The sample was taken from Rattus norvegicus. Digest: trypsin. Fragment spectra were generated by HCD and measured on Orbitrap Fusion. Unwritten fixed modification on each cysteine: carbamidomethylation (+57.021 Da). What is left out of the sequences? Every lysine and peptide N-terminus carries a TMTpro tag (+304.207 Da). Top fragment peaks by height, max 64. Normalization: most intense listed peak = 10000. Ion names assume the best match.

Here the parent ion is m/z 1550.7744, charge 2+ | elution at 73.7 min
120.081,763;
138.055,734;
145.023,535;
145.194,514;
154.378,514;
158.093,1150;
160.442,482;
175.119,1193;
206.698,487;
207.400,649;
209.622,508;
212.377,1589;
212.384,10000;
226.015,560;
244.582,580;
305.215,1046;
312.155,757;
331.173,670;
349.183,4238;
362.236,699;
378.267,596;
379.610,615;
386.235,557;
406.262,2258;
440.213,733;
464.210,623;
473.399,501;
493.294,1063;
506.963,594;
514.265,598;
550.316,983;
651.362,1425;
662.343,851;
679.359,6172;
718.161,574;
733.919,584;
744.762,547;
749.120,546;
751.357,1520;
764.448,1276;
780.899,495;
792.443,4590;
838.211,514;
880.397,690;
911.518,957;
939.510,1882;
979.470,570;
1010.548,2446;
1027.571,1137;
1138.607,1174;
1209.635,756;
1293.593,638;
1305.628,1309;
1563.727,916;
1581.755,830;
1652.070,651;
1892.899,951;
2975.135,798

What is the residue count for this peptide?
Residues: 27.

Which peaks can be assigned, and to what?
y1 +R 175.119, y3 +SS 349.183, y4 +D 464.210, y7 +SVT 751.357, y8 +E 880.397, y9 +V 979.470, y13 1305.628, b1 +T 406.262, b2 +S 493.294, b3 +G 550.316, b4 +E 679.359, b5 +L 792.443, b6 +F 939.510, b7 +A 1010.548, b8 +Q 1138.607, b9 +A 1209.635, y1-NH3 158.093, y3-H2O 331.173, y15-NH3 1563.727, a1 378.267, a4 651.362, a5 764.448, a6 911.518, int(PVD) 312.155, int(PVDQ) 440.213, immonium F 120.081, tag ion 305.215

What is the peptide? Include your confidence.
TSGELFAQAPVDQFPGTAVESVTDSSR (0.99)